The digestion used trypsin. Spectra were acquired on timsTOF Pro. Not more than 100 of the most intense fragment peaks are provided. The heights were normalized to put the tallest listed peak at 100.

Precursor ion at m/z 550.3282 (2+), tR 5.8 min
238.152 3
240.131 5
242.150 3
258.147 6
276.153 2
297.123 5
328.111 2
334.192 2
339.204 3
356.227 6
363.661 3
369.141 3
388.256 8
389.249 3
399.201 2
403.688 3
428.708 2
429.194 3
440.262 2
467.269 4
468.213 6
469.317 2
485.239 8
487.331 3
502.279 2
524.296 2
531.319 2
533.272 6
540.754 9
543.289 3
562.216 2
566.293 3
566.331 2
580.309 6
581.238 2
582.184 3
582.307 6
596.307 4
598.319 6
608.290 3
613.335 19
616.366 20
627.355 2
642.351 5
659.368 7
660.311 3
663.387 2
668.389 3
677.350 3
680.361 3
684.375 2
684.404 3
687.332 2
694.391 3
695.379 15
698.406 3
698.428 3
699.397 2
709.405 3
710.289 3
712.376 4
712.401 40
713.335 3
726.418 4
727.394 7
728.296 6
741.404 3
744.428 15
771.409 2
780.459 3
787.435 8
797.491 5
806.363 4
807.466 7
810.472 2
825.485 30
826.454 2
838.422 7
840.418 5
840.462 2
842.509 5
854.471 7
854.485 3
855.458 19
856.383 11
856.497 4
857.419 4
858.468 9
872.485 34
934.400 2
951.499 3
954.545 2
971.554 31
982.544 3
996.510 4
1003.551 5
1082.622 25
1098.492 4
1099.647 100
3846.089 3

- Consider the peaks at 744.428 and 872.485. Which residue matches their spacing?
  The spacing of 128.057 matches glutamine (Q), whose residue mass is 128.059.

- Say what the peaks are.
  242.150 (int LQ) | 258.147 (y2-NH3) | 339.204 (b3-NH3) | 356.227 (b3) | 388.256 (y3) | 469.317 (y4-H2O) | 485.239 (int VQQE) | 487.331 (y4) | 596.307 (b5-NH3) | 613.335 (b5) | 616.366 (y5) | 684.404 (a6) | 694.391 (b6-H2O) | 695.379 (b6-NH3) | 712.401 (b6) | 726.418 (y6-H2O) | 727.394 (y6-NH3) | 744.428 (y6) | 797.491 (a7) | 807.466 (b7-H2O) | 825.485 (b7) | 854.471 (y7-H2O) | 855.458 (y7-NH3) | 872.485 (y7) | 971.554 (y8) | 1099.647 (precursor)

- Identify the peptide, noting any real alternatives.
  KVQQEVLQK [almost certain, 99%]

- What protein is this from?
  Uncharacterized protein (EDS130_LOCUS8892, A0A813YE61, Adineta ricciae), residues 177 to 185 (not unique: other genes encoding it, 1).

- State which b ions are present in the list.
  b3, b5, b6 and b7.